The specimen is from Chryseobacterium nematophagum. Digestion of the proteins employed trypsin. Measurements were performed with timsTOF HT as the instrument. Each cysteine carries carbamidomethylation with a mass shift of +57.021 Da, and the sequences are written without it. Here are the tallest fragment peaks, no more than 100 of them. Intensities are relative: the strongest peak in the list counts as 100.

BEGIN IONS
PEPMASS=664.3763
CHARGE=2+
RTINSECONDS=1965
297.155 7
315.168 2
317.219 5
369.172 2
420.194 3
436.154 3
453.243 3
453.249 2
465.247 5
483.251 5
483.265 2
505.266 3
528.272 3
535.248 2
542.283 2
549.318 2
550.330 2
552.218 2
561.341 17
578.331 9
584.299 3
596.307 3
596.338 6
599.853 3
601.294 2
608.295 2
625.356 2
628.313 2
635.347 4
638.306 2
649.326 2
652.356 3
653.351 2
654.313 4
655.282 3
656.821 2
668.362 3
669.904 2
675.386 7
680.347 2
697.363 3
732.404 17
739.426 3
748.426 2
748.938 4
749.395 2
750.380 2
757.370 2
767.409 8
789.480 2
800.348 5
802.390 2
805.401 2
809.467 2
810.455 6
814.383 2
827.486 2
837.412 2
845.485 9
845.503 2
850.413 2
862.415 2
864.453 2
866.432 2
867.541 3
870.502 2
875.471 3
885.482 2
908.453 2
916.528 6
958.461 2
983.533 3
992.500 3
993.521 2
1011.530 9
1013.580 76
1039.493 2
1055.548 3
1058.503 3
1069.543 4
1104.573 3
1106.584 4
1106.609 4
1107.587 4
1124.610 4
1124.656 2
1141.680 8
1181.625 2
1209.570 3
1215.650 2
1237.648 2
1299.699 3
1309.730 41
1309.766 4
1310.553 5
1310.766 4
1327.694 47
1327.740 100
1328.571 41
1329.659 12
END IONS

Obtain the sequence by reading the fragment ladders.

The uncharged mass of the precursor at m/z 664.3763 (2+) is 1326.738 Da.

In the y series, reading runs from the C-terminus and begins at water plus a proton (19.018):
y? 317.219: +298.201 = residues left unassigned
y? 561.341: +244.122 = possibly F + P, or L/I + M
y? 675.386: +114.045 = N
y? 732.404: +57.018 = G
y? 845.485: +113.081 = L/I
y? 916.528: +71.043 = A
y? 1013.580: +97.052 = P
y? 1141.680: +128.100 = K
Gap from the last y ion to MH+: 186.07 = possibly W, or A + D, or E + G

The b ions, taken from the N-terminus, build up from a proton (1.007):
b? 315.168: +314.161 = possibly K + W
b? 483.251: +168.083 = possibly A + P
b? 596.338: +113.087 = L/I
b? 653.351: +57.013 = G
b? 767.409: +114.058 = N
b? 864.453: +97.044 = P
b? 1011.530: +147.077 = F
b? 1124.610: +113.080 = L/I
b? 1181.625: +57.015 = G
Remaining mass between the last b ion and MH+ - H2O: 128.11 = K

Combined: <gap 186.07>KPALGNPFLGK. These steps give only the mass of each gap. L is written for L/I.

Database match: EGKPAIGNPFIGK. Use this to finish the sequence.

186.07: EG, 186.064 by calculation
The whole peptide comes to 1326.730 Da, against 1326.738 measured.

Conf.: 0.99
Peaks accounted for: y3 (317.219); y5 (561.341); y6 (675.386); y7 (732.404); y8 (845.485); y9 (916.528); y10 (1013.580); y11 (1141.680); y12++ (599.853); b3 (315.168); b5 (483.251); b6 (596.338); b7 (653.351); b8 (767.409); b9 (864.453); b10 (1011.530); b11 (1124.610); b12 (1181.625); y11-NH3 (1124.656); b3-H2O (297.155); b5-H2O (465.247); b6-H2O (578.331); b7-H2O (635.347); b8-H2O (749.395); b8-NH3 (750.380); b10-H2O (993.521); b11-H2O (1106.609); b11-NH3 (1107.587); a10 (983.533); parent (1327.740); internal-PAIGN (453.249)